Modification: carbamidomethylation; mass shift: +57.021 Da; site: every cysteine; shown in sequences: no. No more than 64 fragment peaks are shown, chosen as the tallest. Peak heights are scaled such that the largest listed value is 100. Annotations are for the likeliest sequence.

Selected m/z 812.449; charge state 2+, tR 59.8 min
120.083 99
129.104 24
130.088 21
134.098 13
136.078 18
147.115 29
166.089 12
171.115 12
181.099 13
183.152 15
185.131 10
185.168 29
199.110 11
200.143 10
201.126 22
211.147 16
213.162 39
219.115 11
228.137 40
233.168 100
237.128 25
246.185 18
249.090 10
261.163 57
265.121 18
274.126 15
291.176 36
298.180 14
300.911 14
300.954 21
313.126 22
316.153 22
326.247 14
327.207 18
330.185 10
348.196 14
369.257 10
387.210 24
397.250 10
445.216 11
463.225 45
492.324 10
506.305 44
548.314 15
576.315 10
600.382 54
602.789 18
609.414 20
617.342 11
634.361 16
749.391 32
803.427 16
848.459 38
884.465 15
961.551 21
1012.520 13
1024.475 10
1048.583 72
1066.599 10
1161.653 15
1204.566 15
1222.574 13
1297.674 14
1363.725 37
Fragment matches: a2 at 233.168, F immonium at 120.083, y9 at 1048.583, b2 at 261.163, b4 at 463.225, y4 at 506.305, internal LV at 213.162, y7 at 848.459, y12 at 1363.725, y6 at 749.391, y1 at 147.115, internal LV-28 at 185.168, y1-18 at 129.104, internal LSD at 316.153, internal LS at 201.126, y1-17 at 130.088, y8 at 961.551, y2 at 246.185, precursor-18^2+ at 803.427, y5 at 634.361, a5 at 548.314, y10 at 1161.653, b3 at 348.196, b4-18 at 445.216, y5-17 at 617.342, b5 at 576.315, b3-18 at 330.185
Suggested sequence: FLSDISLVDQP(+15.99)FVK
Confidence in the match: medium
Measured neutral mass: 1622.883 Da

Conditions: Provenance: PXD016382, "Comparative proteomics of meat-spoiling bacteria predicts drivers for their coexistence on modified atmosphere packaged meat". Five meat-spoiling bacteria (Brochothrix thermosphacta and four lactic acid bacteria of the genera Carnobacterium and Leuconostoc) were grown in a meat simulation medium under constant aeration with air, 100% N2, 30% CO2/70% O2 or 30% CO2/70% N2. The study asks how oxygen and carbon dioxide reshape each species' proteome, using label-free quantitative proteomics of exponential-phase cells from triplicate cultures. Protease for the digest: trypsin. MS/MS on Q Exactive HF-X, fragmentation by HCD.